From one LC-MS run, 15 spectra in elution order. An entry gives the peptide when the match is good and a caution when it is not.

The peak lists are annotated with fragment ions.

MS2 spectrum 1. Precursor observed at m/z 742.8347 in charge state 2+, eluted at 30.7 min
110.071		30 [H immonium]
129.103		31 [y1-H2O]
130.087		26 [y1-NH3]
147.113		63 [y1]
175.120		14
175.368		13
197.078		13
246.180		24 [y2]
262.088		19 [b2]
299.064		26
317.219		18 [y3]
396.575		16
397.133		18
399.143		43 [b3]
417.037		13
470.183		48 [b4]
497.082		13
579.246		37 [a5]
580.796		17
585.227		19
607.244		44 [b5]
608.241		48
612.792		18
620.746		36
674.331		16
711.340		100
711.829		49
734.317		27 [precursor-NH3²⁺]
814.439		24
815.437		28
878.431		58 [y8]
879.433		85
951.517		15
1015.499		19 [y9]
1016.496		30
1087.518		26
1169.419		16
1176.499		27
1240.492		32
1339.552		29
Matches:
* TC[+57.0215]HAHPTM[+15.9949]SEAVK [very high]
Modified residues: carbamidomethylation on C2 and oxidation on M8 | Precursor mass error: +0.0 ppm

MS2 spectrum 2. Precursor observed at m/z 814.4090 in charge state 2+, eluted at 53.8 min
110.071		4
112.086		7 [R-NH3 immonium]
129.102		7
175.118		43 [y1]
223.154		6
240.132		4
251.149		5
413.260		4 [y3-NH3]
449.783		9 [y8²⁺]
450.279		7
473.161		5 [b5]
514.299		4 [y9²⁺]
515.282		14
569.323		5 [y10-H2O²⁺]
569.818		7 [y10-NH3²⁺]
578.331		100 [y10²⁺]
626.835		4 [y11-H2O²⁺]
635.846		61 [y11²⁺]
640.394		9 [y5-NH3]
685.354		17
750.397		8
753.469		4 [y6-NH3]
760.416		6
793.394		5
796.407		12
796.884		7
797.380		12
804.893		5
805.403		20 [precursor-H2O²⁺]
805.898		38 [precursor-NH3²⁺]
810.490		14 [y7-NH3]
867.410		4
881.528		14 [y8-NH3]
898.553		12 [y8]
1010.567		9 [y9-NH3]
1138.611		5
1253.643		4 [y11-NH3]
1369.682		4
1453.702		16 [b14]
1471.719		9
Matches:
* GANDDQEAGINIVRR [high]
Modified residues: none | Precursor mass error: -2.4 ppm

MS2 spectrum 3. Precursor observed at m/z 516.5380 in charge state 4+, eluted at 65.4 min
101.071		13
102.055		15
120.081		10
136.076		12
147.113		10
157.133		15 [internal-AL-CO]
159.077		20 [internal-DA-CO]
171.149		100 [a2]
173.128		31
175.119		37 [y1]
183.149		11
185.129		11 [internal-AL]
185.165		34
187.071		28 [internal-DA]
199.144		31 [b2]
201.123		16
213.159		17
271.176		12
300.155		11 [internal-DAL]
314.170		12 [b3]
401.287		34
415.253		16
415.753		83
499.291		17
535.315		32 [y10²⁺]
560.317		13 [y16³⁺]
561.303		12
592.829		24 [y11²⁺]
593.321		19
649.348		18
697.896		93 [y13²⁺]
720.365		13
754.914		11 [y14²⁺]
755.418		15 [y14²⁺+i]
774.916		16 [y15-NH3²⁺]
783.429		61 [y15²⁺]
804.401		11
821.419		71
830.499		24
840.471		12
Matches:
* VVDALGNPIDGKGPINATRR [high]
Modified residues: none | Precursor mass error: -2.6 ppm

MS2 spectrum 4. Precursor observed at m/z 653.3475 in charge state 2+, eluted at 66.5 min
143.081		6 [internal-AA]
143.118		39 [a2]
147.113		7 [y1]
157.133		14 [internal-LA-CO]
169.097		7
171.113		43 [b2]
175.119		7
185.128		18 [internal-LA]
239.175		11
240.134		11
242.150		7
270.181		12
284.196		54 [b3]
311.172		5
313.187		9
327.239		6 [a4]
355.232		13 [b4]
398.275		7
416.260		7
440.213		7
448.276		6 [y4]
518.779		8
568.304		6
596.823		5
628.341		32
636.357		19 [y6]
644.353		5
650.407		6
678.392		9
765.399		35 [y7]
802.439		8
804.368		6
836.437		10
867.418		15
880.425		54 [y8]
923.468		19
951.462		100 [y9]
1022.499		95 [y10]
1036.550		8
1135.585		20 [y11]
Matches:
* GLLAADESTSTIK [very high]
Modified residues: none | Precursor mass error: -1.5 ppm

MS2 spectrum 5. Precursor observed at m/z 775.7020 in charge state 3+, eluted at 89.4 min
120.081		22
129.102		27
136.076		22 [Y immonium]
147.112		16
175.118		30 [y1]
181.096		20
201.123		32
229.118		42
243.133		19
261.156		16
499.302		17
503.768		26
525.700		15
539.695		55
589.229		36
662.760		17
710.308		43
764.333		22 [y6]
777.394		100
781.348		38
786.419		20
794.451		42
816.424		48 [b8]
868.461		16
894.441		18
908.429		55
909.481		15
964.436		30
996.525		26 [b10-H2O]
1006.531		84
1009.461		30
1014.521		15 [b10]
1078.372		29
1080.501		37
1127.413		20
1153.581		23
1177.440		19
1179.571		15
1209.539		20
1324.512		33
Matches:
* IPSAVGYQPTLATDM[+15.9949]GQM[+15.9949]QER [low]

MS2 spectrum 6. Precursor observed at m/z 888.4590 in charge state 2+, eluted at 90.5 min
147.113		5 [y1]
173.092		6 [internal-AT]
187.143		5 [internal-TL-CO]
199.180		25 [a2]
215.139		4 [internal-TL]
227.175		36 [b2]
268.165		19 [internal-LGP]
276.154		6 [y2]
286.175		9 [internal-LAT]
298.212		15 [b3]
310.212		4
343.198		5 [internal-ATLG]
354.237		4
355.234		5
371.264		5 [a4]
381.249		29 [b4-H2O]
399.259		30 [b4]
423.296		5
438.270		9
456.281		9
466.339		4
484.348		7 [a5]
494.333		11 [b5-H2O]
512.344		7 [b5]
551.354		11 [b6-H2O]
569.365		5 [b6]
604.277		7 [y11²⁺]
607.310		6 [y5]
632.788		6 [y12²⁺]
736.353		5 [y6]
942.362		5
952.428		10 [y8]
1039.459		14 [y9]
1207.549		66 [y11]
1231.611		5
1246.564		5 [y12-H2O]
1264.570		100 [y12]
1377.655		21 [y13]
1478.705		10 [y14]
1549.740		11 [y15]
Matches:
* ILATLGPASSEESMIEK [very high]
Modified residues: none | Precursor mass error: +0.7 ppm

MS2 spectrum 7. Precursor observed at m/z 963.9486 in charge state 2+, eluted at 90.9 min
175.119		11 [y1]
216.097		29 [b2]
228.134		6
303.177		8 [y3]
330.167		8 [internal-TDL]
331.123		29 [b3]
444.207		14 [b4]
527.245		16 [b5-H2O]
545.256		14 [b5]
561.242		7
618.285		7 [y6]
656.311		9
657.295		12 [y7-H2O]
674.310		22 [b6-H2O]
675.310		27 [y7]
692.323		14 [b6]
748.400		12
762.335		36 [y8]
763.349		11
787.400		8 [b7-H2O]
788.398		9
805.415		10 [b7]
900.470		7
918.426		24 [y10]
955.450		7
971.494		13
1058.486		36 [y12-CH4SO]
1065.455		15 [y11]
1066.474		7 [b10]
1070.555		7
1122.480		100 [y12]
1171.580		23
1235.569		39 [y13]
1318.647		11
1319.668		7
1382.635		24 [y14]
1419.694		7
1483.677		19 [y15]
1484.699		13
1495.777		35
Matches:
* NTDLTFIGM[+15.9949]GVSGGEEGAR [very high]
Modified residues: oxidation on M9 | Precursor mass error: +1.9 ppm

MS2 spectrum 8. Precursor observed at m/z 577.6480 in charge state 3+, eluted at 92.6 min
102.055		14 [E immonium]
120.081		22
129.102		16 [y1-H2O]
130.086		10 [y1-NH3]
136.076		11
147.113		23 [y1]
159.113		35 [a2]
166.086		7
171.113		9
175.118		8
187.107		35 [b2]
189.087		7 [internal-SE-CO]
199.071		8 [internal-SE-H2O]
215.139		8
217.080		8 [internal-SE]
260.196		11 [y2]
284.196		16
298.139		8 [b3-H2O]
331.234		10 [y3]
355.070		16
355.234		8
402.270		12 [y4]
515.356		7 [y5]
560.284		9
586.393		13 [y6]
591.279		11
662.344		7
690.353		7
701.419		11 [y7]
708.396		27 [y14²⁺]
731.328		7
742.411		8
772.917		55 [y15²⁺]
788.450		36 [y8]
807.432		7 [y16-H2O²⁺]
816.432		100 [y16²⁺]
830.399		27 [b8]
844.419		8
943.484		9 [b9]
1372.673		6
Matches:
* VSEADRTAISDAIAALK [very high]
Modified residues: none | Precursor mass error: +0.7 ppm

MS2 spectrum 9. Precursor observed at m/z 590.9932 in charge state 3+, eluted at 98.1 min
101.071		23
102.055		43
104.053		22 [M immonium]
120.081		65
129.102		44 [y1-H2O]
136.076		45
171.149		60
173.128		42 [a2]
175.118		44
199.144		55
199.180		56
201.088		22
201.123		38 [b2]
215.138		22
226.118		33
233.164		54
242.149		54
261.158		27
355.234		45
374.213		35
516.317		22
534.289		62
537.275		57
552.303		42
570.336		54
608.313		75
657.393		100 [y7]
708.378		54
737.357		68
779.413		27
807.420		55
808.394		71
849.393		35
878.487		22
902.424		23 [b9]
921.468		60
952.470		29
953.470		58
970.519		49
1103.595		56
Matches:
* TVAPTVDAM[+15.9949]IVPGSGLVK [low]
Probably mixed in: LTFETQELAEAYAQR (3+, m/z 590.63): 175.118 -> y1, 215.138 -> b2, 374.213 -> y3, 537.275 -> y4, 608.313 -> y5, 737.357 -> y6, 808.394 -> y7

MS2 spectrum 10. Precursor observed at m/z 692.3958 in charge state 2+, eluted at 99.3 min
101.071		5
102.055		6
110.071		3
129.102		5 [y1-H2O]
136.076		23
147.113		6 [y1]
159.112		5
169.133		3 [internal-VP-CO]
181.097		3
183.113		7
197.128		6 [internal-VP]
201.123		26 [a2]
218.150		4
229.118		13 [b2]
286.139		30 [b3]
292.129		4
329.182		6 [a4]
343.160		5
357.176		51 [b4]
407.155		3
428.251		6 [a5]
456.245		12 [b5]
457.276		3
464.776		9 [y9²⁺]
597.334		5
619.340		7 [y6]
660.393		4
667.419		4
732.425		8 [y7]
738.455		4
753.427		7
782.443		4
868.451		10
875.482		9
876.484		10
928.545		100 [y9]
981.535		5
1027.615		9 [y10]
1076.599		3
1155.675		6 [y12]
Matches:
* DLGAVPVITSGNLK [low]
* DLGAVPVLTSGNLK [low]
These differ only by I and L, which have the same mass.
Probably mixed in: KGVTAPIASATSLSQLESLAK (3+, m/z 691.39): 218.150 -> y2, 457.276 -> b5, 660.393 -> y6, 738.455 -> b8, 875.482 -> y8

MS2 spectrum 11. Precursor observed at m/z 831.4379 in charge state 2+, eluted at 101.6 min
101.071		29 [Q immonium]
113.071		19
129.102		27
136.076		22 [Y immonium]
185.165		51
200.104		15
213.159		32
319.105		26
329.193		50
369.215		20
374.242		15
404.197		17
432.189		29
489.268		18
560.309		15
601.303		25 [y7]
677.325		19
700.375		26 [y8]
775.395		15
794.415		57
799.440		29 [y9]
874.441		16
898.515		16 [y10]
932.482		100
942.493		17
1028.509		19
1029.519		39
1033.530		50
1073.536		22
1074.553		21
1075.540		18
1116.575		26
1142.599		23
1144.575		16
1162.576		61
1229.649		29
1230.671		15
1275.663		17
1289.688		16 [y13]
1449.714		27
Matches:
* MLQYDLVVVGSGPAGR [high]
Modified residues: none | Precursor mass error: +0.3 ppm

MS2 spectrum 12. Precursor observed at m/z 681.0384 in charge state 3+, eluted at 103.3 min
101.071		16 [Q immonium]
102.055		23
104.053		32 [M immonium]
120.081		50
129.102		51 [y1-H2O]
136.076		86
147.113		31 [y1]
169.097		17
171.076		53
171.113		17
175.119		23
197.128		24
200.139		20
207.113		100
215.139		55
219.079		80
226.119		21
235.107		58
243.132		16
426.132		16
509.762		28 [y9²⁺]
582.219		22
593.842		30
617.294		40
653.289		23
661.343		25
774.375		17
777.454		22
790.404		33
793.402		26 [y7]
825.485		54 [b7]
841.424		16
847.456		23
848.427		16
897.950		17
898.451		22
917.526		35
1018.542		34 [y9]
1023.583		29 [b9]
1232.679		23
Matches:
* RLLDIVDPTPQTVDALM[+15.9949]K [low]

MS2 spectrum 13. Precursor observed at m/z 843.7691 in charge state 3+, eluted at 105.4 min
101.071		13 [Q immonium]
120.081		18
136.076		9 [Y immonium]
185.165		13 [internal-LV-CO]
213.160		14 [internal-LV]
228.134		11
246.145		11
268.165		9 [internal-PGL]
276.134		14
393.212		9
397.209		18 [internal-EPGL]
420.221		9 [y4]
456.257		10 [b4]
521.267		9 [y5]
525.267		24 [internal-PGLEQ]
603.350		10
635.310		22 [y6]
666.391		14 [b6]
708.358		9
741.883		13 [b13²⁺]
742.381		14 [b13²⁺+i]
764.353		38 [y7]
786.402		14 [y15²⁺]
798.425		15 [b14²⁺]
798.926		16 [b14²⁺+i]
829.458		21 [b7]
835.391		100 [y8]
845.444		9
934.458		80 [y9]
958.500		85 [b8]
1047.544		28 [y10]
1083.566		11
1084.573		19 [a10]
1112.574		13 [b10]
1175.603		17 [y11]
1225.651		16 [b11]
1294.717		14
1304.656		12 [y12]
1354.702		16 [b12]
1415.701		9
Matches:
* EGRIPIYEPGLEQLVAENTSTGR [very high]
Modified residues: none | Precursor mass error: -0.6 ppm

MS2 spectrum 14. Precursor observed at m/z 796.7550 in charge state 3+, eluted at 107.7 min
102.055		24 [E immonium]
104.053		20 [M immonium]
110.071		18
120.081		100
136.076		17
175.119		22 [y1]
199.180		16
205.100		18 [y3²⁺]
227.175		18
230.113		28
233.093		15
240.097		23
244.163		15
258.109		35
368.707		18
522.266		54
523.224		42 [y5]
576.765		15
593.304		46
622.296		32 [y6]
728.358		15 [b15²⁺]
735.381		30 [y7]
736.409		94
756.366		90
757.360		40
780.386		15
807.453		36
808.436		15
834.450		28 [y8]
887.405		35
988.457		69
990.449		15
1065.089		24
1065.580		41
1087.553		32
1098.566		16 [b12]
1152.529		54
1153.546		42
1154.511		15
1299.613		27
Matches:
* AALKDAGVTAAEIDEVVLVGGM[+15.9949]SR [high]
Modified residues: oxidation on M22 | Precursor mass error: +2.7 ppm

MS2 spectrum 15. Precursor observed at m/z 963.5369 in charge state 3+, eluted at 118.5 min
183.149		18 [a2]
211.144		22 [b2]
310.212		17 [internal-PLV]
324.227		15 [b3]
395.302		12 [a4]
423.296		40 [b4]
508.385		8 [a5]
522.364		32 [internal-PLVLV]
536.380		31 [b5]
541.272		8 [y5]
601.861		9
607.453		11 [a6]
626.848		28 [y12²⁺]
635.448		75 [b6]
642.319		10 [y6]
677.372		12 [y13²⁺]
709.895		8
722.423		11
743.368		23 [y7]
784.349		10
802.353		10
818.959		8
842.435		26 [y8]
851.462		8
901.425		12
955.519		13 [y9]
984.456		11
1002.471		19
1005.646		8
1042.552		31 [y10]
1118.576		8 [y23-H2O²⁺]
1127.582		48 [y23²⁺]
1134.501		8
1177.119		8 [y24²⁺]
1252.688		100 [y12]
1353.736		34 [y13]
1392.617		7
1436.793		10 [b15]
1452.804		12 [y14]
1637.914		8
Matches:
* LPLVLVPTTAGTGSEVTPISIVTTGAHEK [very high]
Modified residues: none | Precursor mass error: -0.6 ppm

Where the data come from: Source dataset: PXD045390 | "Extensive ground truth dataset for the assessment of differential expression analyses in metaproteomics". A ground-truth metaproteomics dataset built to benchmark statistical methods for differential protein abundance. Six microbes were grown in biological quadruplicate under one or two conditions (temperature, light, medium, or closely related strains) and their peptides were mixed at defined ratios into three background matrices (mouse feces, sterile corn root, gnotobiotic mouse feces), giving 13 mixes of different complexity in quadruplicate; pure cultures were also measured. The protease used was trypsin. The instrument was Orbitrap Exploris 480, and the fragmentation method was HCD.